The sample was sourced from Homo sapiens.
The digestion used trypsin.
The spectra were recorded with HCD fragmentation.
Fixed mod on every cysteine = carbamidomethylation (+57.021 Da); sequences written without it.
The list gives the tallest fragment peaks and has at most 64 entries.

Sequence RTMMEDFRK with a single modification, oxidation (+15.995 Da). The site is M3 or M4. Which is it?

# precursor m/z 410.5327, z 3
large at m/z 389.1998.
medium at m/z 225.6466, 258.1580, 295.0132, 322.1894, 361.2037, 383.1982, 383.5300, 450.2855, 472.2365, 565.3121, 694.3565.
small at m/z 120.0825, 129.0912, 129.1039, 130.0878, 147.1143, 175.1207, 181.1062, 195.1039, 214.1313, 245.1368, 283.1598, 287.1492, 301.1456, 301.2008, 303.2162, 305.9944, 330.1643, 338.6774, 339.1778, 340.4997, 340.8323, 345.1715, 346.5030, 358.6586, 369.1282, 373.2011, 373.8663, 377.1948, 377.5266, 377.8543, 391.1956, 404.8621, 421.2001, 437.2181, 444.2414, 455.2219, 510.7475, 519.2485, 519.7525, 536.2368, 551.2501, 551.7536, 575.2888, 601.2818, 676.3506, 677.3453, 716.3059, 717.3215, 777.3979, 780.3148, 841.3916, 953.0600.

The modification sits at M4, so the peptide is RTMM[Oxidation]EDFRK. Checked against b3^2 at 195.1039, b3 at 389.1998 and y6^2 at 421.2001: M4 fits, no fit for M3.

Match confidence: 99%
Assigned peaks:
389.1998 → b3
450.2855 → y3
565.3121 → y4
225.6466 → y3^2
258.1580 → b2
694.3565 → y5
361.2037 → a3
472.2365 → b4-CH4SO
536.2368 → b4
676.3506 → y5-H2O
716.3059 → b6-CH4SO
404.8621 → precursor-NH3^3
283.1598 → y4^2
120.0825 → imm F
777.3979 → y6-CH4SO
303.2162 → y2
601.2818 → b5-CH4SO
129.1039 → y1-H2O
338.6774 → y5-H2O^2
195.1039 → b3^2
421.2001 → y6^2
147.1143 → y1
780.3148 → b6
130.0878 → y1-NH3
841.3916 → y6